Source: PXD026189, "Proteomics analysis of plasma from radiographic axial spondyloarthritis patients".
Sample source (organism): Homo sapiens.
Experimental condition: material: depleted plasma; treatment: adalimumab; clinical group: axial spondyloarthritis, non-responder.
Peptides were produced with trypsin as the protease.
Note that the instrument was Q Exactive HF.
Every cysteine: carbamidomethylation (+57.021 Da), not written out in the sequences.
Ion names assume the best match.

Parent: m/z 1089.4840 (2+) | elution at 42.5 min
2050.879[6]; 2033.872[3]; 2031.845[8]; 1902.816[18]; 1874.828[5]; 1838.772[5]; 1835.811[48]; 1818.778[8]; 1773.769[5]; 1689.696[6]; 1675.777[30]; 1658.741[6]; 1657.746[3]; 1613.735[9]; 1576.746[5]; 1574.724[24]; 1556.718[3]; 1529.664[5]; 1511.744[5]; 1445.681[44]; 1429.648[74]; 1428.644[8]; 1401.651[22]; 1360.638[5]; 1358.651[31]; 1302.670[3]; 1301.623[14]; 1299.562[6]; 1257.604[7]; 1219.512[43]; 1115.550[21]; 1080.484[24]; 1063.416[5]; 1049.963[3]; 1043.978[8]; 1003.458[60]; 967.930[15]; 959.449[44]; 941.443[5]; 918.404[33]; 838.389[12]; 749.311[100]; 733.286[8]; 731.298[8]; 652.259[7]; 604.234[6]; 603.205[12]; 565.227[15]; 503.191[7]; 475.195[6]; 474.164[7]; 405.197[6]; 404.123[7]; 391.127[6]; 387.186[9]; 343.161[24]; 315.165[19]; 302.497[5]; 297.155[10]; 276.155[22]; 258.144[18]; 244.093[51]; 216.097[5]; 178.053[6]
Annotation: {"216.097": "a3", "244.093": "b3", "258.144": "y2-18", "276.155": "y2", "315.165": "a4", "343.161": "b4", "387.186": "y3-18", "391.127": "CTE internal", "405.197": "y3", "474.164": "PSCE internal", "475.195": "a5", "503.191": "b5", "565.227": "y4", "603.205": "PSCEE internal", "604.234": "b6", "652.259": "y5", "731.298": "y6-18", "733.286": "b7", "749.311": "y6", "838.389": "y14^2", "918.404": "y15^2", "941.443": "y8-18", "959.449": "y8", "967.930": "y16^2", "1003.458": "y17^2", "1063.416": "b10", "1080.484": "p-18^2", "1115.550": "y9", "1219.512": "b11", "1301.623": "y10", "1358.651": "y11", "1401.651": "a13", "1428.644": "y12-17", "1429.648": "b13", "1445.681": "y12", "1556.718": "y13-18", "1574.724": "y13", "1613.735": "b15", "1658.741": "y14-17", "1675.777": "y14", "1773.769": "b16", "1818.778": "y15-17", "1835.811": "y15", "1902.816": "b17", "2031.845": "b18"}
Possible sequences:
1. GDAVCTESGWRPLPSCEEK | very high, 99%
Modified residues: only the fixed ones; Monoisotopic mass: 2176.9518 Da; Precursor error: +0.8 ppm; Matched intensity: 90%; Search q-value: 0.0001; Source protein: Complement factor H (CFH, P08603); Location: 247-265; Organism: Homo sapiens; Measured neutral mass: 2176.953 Da